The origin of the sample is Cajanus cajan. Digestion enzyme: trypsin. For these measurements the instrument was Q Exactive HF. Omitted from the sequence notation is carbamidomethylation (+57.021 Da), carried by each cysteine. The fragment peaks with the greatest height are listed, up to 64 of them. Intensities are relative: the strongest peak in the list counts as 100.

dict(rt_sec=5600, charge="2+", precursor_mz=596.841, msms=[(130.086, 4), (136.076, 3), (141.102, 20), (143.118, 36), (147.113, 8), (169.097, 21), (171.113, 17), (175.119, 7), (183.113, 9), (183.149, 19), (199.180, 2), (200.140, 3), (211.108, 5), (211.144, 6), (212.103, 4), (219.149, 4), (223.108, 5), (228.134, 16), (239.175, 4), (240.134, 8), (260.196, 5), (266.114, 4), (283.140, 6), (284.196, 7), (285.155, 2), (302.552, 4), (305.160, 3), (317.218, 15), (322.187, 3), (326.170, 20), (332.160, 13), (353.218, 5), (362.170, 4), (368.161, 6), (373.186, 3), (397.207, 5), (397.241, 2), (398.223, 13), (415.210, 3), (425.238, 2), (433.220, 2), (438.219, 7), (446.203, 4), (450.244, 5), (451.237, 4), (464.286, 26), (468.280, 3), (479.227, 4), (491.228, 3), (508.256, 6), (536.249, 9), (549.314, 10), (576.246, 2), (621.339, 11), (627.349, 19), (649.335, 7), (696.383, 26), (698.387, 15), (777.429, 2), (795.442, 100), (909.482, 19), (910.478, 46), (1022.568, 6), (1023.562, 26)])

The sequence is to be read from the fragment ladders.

For precursor m/z 596.841 and charge 2+: neutral mass 1191.667 Da.

y series (read from the C-terminus; start 19.018, water plus a proton):
y1 147.113: +128.095 = K
y2 260.196: +113.083 = L/I
y3 317.218: +57.022 = G
y4 464.286: +147.068 = F
y5 627.349: +163.063 = Y
y6 698.387: +71.038 = A
y7 795.442: +97.055 = P
y8 909.482: +114.040 = N
y9 1022.568: +113.086 = L/I
Taking the last y ion from MH+ leaves 170.11 = possibly A + V, or G + L/I

Reading from the N-terminal end, the b series starts at a proton (1.007):
b2 171.113: +170.106 = possibly A + V, or G + L/I
b3 284.196: +113.083 = L/I

Result: [170.106]LNPAYFGLK, incomplete where a mass is shown. Leu and Ile weigh the same, so both are written L.

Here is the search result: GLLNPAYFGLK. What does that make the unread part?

170.106: GL, 170.106 by calculation
Calculated mass 1191.665 Da; observed 1191.667 Da.

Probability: 99%
Matched peaks:
- 147.11: y1+ +K
- 260.20: y2+ +L
- 317.22: y3+ +G
- 464.29: y4+ +F
- 627.35: y5+ +Y
- 698.39: y6+ +A
- 795.44: y7+ +P
- 398.22: y7++
- 909.48: y8+ +N
- 1022.57: y9+ +L
- 171.11: b2+ +GL
- 284.20: b3+ +L
- 130.09: y1-NH3+
- 143.12: a2+
- 141.10: int(PA-CO)
- 169.10: int(PA)
- 200.14: int(LN-CO)
- 212.10: int(NP)
- 228.13: int(LN)
- 283.14: int(NPA)
- 332.16: int(PAY)
- 368.16: int(YFG)
- 446.20: int(NPAY)
- 479.23: int(PAYF)
- 536.25: int(PAYFG)
- 649.34: int(PAYFGL)
- 136.08: immonium Y